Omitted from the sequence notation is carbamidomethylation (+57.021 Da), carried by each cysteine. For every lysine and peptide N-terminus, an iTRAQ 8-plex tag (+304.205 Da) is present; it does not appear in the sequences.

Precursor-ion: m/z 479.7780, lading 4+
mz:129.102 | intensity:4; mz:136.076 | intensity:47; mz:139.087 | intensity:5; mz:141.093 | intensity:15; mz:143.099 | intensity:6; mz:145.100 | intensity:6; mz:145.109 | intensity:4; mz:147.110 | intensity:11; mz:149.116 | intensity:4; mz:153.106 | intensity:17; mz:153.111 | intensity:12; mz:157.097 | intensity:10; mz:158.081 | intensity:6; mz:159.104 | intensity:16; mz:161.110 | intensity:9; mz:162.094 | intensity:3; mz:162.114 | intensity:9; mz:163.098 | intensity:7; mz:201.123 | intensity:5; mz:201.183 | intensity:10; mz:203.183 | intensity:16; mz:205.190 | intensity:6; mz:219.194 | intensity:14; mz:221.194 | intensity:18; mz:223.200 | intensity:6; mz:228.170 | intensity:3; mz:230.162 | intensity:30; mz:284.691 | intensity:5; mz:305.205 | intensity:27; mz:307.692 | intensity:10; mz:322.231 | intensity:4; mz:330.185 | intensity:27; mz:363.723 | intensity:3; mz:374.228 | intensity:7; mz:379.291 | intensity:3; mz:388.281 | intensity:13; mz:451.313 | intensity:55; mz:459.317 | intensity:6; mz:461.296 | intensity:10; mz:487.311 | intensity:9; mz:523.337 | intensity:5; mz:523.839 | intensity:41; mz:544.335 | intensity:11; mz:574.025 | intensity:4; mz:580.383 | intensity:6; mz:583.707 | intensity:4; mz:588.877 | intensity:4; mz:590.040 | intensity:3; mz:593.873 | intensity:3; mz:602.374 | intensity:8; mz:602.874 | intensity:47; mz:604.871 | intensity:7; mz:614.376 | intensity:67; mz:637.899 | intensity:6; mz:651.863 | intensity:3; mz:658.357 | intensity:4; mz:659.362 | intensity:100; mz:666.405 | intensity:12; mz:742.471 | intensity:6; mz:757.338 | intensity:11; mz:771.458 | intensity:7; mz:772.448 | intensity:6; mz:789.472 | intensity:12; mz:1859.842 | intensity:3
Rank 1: S[+79.9663]IGDLKYK
How sure: confident
Calculated monoisotopic mass: 1915.0948 Da
Error: -6.2 ppm
Matched intensity: 50%
Peak labels:
y1 451.313
y2 614.376
y2 2+ 307.692
y3 2+ 523.839
y4 2+ 580.383
y5 2+ 637.899
y6 2+ 666.405
b4 757.338
b6 2+ 651.863
b2-H3PO4 487.311
b3-H3PO4 544.335
b4-H3PO4 659.362
b5-H3PO4 772.448
b6-H3PO4 2+ 602.874
imm Y 136.076

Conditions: The sample was obtained from Phaeodactylum tricornutum. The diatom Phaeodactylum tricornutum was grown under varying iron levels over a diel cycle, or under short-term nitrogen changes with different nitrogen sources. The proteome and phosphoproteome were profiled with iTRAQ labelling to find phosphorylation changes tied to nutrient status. Experimental condition: material: cells; fraction: fraction 2. The spectra were recorded on LTQ Orbitrap Velos.